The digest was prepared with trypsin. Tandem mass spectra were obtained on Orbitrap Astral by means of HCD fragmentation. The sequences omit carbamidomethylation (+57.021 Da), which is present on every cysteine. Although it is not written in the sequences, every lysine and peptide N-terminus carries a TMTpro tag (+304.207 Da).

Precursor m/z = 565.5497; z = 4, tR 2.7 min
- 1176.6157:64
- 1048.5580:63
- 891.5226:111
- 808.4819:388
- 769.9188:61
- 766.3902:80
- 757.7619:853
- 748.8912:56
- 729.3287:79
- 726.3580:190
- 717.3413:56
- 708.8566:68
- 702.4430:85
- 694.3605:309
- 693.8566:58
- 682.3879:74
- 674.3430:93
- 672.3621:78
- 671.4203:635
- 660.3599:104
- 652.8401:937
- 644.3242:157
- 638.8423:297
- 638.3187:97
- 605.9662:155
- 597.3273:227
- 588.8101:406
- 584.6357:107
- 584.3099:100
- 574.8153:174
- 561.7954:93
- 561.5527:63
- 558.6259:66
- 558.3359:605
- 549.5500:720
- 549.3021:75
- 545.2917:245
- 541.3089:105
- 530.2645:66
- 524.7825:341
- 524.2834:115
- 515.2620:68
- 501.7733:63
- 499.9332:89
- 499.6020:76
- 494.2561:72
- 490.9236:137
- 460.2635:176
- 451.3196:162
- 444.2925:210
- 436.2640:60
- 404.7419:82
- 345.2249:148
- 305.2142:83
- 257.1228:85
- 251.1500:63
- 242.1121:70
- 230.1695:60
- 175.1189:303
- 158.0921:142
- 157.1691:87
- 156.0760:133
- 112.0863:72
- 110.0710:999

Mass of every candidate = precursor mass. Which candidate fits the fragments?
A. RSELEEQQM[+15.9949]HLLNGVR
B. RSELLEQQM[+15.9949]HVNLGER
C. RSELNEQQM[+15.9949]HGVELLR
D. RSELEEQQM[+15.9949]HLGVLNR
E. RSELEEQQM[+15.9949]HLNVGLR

Option E, RSELEEQQM[+15.9949]HLNVGLR. b and y ions with a match: 13 for A, 1 for B, 1 for C, 13 for D and 16 for E.

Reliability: 99%
Peak assignments: 110.0710 -> immonium H, 652.8401 -> b8++, 549.5500 -> parent-CH4SO++++, 671.4203 -> y6, 558.3359 -> y5, 588.8101 -> b7++, 808.4819 -> y7, 524.7825 -> b6++, 175.1189 -> y1, 444.2925 -> y4, 726.3580 -> b9++, 460.2635 -> b5++, 644.3242 -> b8-NH3++, 605.9662 -> b12+++, 345.2249 -> y3, 158.0921 -> y1-NH3, 541.3089 -> y5-NH3, 660.3599 -> b3-NH3, 257.1228 -> int QQ, 305.2142 -> tag ion, 404.7419 -> y7++, 112.0863 -> immonium R-NH3, 530.2645 -> b10+++, 1176.6157 -> b7, 251.1500 -> int HL, 1048.5580 -> b6